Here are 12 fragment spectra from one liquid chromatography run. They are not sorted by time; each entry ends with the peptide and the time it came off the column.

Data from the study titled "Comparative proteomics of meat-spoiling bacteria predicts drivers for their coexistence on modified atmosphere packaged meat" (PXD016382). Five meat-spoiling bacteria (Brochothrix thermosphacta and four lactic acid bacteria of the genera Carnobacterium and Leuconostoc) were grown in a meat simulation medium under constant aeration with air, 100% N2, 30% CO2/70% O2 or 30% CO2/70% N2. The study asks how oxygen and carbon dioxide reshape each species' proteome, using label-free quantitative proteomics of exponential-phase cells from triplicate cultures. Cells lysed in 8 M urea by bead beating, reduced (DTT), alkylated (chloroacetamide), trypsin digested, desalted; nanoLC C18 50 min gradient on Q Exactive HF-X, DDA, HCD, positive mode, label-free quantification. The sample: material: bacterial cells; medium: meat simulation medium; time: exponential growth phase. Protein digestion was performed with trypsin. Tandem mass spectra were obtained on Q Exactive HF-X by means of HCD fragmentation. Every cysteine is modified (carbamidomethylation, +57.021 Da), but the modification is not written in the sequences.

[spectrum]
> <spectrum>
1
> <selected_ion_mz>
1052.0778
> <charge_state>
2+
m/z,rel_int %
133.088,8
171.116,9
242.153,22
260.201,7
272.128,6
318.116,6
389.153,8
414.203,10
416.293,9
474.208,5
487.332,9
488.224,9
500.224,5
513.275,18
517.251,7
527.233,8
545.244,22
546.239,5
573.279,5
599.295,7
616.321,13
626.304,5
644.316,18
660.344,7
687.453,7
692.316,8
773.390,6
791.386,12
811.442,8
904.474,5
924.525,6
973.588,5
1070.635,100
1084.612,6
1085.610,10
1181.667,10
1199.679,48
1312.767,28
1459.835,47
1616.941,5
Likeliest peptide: VAAMDGVFIEPGSAASLAGVIK (very strong)
Fragment assignments:
171.116,b2
242.153,b3
260.201,y2
272.128,internal DGV
318.116,internal AMD
389.153,internal AAMD
416.293,y4
487.332,y5
488.224,b5
517.251,a6
527.233,b6-H2O
545.244,b6
616.321,a7
626.304,b7-H2O
644.316,b7
687.453,y7
791.386,b8
904.474,b9
973.588,y11
1070.635,y12
1181.667,y13-H2O
1199.679,y13
1312.767,y14
1459.835,y15
tR = 60.2 min

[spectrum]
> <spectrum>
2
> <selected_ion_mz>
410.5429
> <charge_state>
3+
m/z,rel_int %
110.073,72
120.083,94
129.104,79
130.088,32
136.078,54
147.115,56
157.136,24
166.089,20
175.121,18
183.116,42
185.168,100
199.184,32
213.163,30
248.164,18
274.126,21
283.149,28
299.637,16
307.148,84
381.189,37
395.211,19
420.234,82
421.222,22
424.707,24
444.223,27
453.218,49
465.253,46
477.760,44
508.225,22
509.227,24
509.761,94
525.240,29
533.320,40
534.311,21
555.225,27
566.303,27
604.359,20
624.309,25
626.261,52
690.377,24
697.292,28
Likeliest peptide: SAHDSGAALICK (very strong)
Fragment assignments:
110.073,imm H
129.104,y1-H2O
130.088,y1-NH3
147.115,y1
307.148,y2
420.234,y3
533.320,y4
555.225,b6
604.359,y5
626.261,b7
tR = 29.7 min

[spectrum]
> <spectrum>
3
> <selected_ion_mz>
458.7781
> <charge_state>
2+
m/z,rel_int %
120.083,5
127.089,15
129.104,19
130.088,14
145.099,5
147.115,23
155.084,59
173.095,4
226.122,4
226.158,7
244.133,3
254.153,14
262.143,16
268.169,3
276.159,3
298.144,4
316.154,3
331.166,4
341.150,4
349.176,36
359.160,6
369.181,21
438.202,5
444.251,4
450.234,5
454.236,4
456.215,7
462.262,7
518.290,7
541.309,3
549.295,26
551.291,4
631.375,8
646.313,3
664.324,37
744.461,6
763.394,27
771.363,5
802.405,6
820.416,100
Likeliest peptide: ATLLLEEK (very strong)
Fragment assignments:
129.104,y1-H2O
130.088,y1-NH3
145.099,a2
147.115,y1
155.084,b2-H2O
173.095,b2
268.169,b3-H2O
276.159,y2
518.290,y4
631.375,y5
744.461,y6
tR = 41.7 min

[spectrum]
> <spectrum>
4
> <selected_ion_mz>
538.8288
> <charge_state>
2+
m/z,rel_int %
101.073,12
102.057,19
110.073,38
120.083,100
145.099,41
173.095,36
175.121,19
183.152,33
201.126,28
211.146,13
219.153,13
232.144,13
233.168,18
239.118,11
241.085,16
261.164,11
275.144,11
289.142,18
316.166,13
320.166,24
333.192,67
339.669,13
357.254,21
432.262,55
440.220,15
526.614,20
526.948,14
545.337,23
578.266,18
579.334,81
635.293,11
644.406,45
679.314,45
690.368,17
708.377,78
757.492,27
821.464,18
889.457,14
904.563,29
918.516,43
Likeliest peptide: TAFLVTSPIK (very strong)
Fragment assignments:
120.083,imm F
145.099,a2
173.095,b2
320.166,b3
357.254,y3
545.337,y5
644.406,y6
757.492,y7
904.563,y8
Probably co-isolated: QESLHTPIEFVTGR (3+), giving y1 175.121, y2 232.144, y3 333.192, y4 432.262, y5 579.334, y6 708.377, y7 821.464, y8 918.516
tR = 49.6 min

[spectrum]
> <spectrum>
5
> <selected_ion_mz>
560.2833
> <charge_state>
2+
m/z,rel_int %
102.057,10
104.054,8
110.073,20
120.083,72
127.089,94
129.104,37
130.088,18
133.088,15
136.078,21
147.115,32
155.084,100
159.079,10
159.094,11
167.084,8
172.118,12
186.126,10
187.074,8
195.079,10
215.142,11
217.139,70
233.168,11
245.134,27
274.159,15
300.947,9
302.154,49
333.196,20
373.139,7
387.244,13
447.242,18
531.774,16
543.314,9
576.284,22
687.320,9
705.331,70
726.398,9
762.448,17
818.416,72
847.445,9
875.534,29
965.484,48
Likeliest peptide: GPFLEENWK (very strong)
Fragment assignments:
102.057,imm E
120.083,imm F
127.089,a2
129.104,y1-H2O
130.088,y1-NH3
147.115,y1
155.084,b2
159.094,imm W
245.134,internal PF
274.159,a3
302.154,b3
333.196,y2
373.139,internal EEN
447.242,y3
531.774,y8++
576.284,y4
687.320,y5-H2O
705.331,y5
818.416,y6
965.484,y7
tR = 47.0 min

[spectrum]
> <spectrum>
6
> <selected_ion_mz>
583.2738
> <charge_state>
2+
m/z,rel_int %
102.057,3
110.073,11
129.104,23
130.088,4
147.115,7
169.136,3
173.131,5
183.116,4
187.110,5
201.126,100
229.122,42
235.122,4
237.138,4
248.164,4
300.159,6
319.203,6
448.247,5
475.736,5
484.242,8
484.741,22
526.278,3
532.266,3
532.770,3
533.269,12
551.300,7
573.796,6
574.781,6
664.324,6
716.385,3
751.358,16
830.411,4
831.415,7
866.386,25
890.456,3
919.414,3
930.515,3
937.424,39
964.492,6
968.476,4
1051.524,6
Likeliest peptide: DLADSSEEATK (very strong)
Fragment assignments:
102.057,imm E
129.104,y1-H2O
130.088,y1-NH3
147.115,y1
201.126,a2
229.122,b2
248.164,y2
300.159,b3
319.203,y3
448.247,y4
664.324,y6
751.358,y7
866.386,y8
919.414,y9-H2O
937.424,y9
tR = 28.0 min

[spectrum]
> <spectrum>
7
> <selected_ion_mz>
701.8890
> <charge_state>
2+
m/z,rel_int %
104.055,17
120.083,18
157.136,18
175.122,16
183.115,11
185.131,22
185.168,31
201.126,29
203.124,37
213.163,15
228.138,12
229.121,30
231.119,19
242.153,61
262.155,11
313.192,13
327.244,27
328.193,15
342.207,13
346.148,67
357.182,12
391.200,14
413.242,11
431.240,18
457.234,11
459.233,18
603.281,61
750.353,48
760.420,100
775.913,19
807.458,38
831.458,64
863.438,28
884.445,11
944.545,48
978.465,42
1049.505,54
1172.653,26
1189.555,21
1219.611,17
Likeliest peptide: MVDILAPVGFGQR (very strong)
Fragment assignments:
104.055,imm M
120.083,imm F
175.122,y1
203.124,a2
231.119,b2
328.193,internal VDI
342.207,internal DIL
346.148,b3
413.242,internal DILA
431.240,a4
459.233,b4
760.420,y7
831.458,y8
944.545,y9
1172.653,y11
tR = 57.9 min

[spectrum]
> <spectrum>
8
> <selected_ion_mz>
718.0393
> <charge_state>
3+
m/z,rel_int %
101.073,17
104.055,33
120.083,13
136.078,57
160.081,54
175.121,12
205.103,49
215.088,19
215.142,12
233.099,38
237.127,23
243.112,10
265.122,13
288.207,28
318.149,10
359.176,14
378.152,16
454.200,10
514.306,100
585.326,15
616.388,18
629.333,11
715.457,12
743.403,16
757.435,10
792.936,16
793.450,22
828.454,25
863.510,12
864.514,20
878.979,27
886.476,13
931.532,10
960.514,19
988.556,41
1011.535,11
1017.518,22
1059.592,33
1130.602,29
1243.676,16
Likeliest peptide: MTYTAVNQILMEKDPEIR (very strong)
Fragment assignments:
101.073,imm Q
104.055,imm M
136.078,imm Y
175.121,y1
205.103,a2
215.088,b2-H2O
233.099,b2
237.127,internal TY-CO
243.112,internal NQ
265.122,internal TY
288.207,y2
378.152,b3-H2O
514.306,y4
629.333,y5
743.403,y12++
757.435,y6
792.936,y13++
828.454,y14++
878.979,y15++
886.476,y7
960.514,y16++
1017.518,y8
1130.602,y9
tR = 52.0 min

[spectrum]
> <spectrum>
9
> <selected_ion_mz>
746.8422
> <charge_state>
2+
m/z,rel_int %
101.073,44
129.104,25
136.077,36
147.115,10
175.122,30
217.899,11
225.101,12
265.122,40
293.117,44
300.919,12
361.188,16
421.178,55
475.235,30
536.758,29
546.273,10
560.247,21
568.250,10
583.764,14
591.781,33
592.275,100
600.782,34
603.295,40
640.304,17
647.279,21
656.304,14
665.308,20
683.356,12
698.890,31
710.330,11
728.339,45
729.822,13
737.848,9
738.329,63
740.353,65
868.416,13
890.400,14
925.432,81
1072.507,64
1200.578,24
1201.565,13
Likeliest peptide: YEQFGQHQNGER (very strong)
Fragment assignments:
101.073,imm Q
136.077,imm Y
175.122,y1
265.122,a2
293.117,b2
361.188,y3
421.178,b3
475.235,y4
536.758,y9++
568.250,b4
591.781,y10-H2O++
592.275,y10-NH3++
600.782,y10++
603.295,y5
656.304,y11-H2O++
665.308,y11++
738.329,parent-NH3++
740.353,y6
868.416,y7
890.400,b7
925.432,y8
1072.507,y9
1200.578,y10
tR = 25.4 min

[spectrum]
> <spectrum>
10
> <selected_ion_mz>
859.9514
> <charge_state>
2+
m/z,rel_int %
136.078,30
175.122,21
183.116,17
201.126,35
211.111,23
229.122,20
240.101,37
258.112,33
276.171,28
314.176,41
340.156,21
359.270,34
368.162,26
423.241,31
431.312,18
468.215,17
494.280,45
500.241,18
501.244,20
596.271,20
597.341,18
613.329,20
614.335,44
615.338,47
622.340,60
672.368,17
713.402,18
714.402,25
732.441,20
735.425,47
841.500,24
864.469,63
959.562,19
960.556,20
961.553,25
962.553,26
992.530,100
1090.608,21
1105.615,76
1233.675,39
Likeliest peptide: EVEQQLQEIQAFTR (very strong)
Fragment assignments:
175.122,y1
201.126,a2
211.111,b2-H2O
229.122,b2
240.101,internal EQ-H2O
258.112,internal EQ
276.171,y2
340.156,b3-H2O
423.241,y3
468.215,b4-H2O
494.280,y4
596.271,b5-H2O
622.340,y5
672.368,y11-H2O++
735.425,y6
864.469,y7
992.530,y8
1105.615,y9
1233.675,y10
Probably co-isolated: VDVVSQMVSANQTLVK (2+), giving b3 314.176, y3 359.270, y9 959.562, y10 1090.608
tR = 52.6 min

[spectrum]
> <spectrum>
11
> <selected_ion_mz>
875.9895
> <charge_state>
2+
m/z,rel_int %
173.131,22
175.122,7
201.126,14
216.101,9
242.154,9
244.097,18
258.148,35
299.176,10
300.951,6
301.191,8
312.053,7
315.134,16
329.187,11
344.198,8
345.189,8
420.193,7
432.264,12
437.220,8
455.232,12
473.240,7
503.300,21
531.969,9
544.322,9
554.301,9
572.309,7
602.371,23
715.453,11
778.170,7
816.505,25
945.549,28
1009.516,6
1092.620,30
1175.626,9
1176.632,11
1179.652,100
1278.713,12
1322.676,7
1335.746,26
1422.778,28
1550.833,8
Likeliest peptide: SLGASGVSFETIVASGLR (strong)
Fragment assignments:
173.131,a2
175.122,y1
201.126,b2
216.101,internal GAS
242.154,internal LGA
258.148,b3
301.191,a4
329.187,b4
432.264,y4
455.232,b6-H2O
473.240,b6
503.300,y5
554.301,b7-H2O
572.309,b7
602.371,y6
715.453,y7
816.505,y8
945.549,y9
1092.620,y10
1179.652,y11
1278.713,y12
1335.746,y13
1422.778,y14
1550.833,y16
tR = 60.0 min

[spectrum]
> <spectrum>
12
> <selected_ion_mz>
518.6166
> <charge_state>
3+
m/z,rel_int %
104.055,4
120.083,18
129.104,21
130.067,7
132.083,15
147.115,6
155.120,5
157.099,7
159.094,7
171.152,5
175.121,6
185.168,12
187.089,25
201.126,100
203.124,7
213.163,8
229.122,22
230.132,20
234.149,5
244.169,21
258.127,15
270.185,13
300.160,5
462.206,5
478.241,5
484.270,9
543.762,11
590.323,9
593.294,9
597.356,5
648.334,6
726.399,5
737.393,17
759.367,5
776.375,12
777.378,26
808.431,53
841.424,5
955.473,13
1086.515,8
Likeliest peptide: GVLVVMNDEIHTAR (very strong)
Fragment assignments:
104.055,imm M
129.104,a2
157.099,b2
175.121,y1
270.185,b3
478.241,y8++
484.270,y4
543.762,y9++
593.294,y10++
597.356,y5
726.399,y6
841.424,y7
955.473,y8
1086.515,y9
tR = 44.9 min